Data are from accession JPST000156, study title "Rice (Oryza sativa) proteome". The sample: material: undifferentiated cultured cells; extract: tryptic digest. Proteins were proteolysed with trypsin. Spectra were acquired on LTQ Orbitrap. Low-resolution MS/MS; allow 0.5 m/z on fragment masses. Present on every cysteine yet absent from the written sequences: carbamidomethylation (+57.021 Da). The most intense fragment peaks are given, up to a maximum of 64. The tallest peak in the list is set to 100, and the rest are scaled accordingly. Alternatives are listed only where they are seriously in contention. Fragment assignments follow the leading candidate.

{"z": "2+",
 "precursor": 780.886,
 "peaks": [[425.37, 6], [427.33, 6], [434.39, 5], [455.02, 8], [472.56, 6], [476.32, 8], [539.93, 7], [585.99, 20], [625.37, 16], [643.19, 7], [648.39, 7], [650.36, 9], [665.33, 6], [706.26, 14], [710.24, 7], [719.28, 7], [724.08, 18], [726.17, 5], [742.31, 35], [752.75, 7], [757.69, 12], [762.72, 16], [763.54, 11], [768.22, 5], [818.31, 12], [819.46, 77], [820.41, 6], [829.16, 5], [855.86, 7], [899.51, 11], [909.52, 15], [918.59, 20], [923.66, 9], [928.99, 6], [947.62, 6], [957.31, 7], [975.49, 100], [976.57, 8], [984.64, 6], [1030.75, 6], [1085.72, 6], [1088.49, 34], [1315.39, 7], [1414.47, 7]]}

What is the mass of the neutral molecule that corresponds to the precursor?
From (m/z − 1.00728) × 2 we get 1559.757 Da.

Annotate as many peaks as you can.
- 476.32: y4
- 706.26: y6 +ET
- 819.46: y7 +L
- 918.59: y8 +V
- 975.49: y9 +G
- 1088.49: y10 +I
- 585.99: b5
- 643.19: b6 +G
- 742.31: b7 +V
- 984.64: b9 +LE
- 1085.72: b10 +T
- 1315.39: b12 +DD
- 1414.47: b13 +V
- 957.31: y9-H2O
- 455.02: b4-H2O
- 625.37: b6-H2O
- 820.41: y7+i
- 976.57: y9+i

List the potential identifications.
EDDIIGVLETDDVK - 99%

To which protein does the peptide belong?
20 kDa chaperonin, chloroplastic (Os06g0196900, Q69Y99), residues 144 to 157 (shared; other genes: 4).

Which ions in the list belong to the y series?
y4, y6, y7, y8, y9 and y10.

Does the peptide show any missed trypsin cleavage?
No.

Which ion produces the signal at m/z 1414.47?
m/z: 1414.47 | Ion: b13 | Description: the first 13 residues (EDDIIGVLETDDV), charge 1+